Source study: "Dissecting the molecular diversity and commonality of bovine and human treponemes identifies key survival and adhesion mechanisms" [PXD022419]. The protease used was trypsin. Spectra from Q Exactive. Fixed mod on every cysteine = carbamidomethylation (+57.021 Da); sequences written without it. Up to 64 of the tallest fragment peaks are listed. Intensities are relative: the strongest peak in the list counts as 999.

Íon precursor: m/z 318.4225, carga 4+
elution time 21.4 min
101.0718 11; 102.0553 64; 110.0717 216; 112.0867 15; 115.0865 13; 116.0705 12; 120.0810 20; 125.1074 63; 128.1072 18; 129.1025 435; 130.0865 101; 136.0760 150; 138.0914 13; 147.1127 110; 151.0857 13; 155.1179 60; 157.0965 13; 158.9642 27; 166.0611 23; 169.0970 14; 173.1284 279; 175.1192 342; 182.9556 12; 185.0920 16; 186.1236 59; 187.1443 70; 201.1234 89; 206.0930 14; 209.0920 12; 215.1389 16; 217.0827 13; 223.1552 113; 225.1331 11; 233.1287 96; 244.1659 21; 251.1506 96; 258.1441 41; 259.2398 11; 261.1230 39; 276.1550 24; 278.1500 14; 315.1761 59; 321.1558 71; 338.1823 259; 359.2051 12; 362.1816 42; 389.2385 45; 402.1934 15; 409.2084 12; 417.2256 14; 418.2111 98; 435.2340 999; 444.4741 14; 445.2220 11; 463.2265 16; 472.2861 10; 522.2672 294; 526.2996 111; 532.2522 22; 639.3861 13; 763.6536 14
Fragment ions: {"y(1) +K": 147.1127, "y(2) +E": 276.1550, "y(3) +I": 389.2385, "y(4) +H": 526.2996, "y(5) +I": 639.3861, "y(7)++ +ET": 435.2340, "b(2) +GK": 186.1236, "b(4) +TD": 402.1934, "y(1)-H2O": 129.1025, "y(1)-NH3": 130.0865, "y(2)-H2O": 258.1441, "b(2)-NH3": 169.0970, "imm(E)": 102.0553, "imm(H)": 110.0717}
Top hit: GKTDETIHIEK (very high)
Mods: none
Molecular formula: C54H91N15O20
Calculated mass: 1269.6565 Da
Order not shown by the fragments: G1-K2, T3-D4, E5-T6